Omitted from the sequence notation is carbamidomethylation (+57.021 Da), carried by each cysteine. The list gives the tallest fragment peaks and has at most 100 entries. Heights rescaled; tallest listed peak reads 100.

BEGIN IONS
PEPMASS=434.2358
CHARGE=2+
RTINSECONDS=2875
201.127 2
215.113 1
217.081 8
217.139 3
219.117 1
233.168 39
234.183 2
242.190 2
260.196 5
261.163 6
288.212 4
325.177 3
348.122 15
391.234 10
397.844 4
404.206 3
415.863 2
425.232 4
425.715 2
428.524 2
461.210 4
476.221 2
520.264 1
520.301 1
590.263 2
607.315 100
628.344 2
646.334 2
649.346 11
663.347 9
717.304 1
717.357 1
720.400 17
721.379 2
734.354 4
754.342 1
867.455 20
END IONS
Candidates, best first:
#1 FISEMLK 80%
Precursor neutral mass: 866.457 Da
Annotation: y2 at 260.196; y3 at 391.234; y5 at 607.315; y6 at 720.400; b2 at 261.163; b5-18 at 590.263; a2 at 233.168; parent-18^2 at 425.232; parent-17^2 at 425.715; int. SE at 217.081; int. SEM at 348.122; int. ISEM at 461.210

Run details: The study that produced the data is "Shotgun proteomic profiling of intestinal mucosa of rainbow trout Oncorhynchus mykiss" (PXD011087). Sampled organism(s): Oncorhynchus mykiss. Experimental condition: material: posterior intestinal mucosa; treatment: Yersinia ruckeri biotype 2 (A7959-11) bath exposure; time: 3 days post exposure; extract: FASP tryptic digest. Protease for the digest: trypsin. Acquired on TripleTOF 5600.